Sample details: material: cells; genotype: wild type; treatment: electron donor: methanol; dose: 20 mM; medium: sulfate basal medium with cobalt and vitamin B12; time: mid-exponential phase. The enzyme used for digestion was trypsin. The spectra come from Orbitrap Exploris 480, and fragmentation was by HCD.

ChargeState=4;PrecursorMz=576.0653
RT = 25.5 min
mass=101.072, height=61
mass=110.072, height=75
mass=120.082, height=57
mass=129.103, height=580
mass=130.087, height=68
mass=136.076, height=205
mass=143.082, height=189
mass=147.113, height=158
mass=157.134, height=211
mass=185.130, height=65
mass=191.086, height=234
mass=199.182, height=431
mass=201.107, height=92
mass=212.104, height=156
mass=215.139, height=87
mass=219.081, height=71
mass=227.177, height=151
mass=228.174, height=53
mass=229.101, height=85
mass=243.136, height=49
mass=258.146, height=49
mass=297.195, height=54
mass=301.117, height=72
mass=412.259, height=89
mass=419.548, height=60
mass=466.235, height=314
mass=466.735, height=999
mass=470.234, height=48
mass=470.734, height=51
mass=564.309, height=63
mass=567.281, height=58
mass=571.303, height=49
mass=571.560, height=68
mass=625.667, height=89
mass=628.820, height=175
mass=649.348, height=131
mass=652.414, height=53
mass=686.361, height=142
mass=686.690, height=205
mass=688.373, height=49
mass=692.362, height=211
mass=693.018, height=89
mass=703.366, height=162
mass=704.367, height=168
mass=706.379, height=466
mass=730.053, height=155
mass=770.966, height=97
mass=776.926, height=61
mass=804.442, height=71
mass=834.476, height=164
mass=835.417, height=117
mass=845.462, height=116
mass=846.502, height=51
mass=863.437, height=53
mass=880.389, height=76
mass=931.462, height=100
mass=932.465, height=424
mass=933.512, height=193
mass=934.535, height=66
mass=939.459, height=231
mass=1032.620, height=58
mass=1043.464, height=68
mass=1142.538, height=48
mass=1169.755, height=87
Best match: ILEAGQHNATAYVVKPFSVEK
Match confidence: very strong, 99%
PTMs: none | Monoisotopic mass: 2300.2165 Da | Bonds covered: 11 of 20 | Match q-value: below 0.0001 | Source protein: Response regulator (C3Y92_01430, A0A4P6HFT3) | Order not fixed by the main ion series: G5-Q6, A9-Y12, P16-E20
Fragment matches: 101.072 [immonium Q], 110.072 [immonium H], 120.082 [immonium F], 129.103 [y1-H2O], 130.087 [y1-NH3], 136.076 [immonium Y], 147.113 [y1], 199.182 [a2], 227.177 [b2], 258.146 [y2-H2O], 571.560 [precursor-H2O^4+], 625.667 [y17^3+], 649.348 [y18^3+], 688.373 [y6-H2O], 692.362 [y19^3+], 706.379 [y6], 730.053 [y20^3+], 776.926 [y14^2+], 834.476 [y7], 845.462 [y15^2+], 863.437 [b8], 1032.620 [y9]